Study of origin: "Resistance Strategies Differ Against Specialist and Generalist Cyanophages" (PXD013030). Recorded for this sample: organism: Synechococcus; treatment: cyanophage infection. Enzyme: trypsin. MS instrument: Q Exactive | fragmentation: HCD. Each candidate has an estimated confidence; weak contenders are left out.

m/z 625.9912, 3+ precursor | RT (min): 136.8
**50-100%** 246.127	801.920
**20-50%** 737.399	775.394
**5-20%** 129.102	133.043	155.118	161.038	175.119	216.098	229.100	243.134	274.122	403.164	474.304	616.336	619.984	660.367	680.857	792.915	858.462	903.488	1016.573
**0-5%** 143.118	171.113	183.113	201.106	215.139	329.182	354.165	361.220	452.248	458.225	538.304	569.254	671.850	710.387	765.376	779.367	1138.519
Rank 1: C[Carbamidomethyl]IELESQLKN[Deamidated]GEISVR - high, 99%
Mods: carbamidomethylation on C1 and deamidation on N10
Molecular formula: C78H134N22O29S
Error: +5.9 ppm
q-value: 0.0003
Measured neutral mass: 1874.952 Da
Peak identities: [(133.043, "a1"), (175.119, "y1"), (215.139, "int. IE-CO"), (216.098, "int. SQ"), (243.134, "int. IE"), (246.127, "a2"), (274.122, "b2"), (329.182, "int. SQL"), (361.220, "y3"), (403.164, "b3"), (452.248, "y8^2+"), (458.225, "int. LESQ"), (474.304, "y4"), (616.336, "y11^2+"), (619.984, "parent-H2O^3+"), (660.367, "y6"), (671.850, "y12-H2O^2+"), (680.857, "y12^2+"), (737.399, "y13^2+"), (775.394, "y7"), (792.915, "y14-H2O^2+"), (801.920, "y14^2+"), (858.462, "y15^2+"), (903.488, "y8"), (1016.573, "y9")]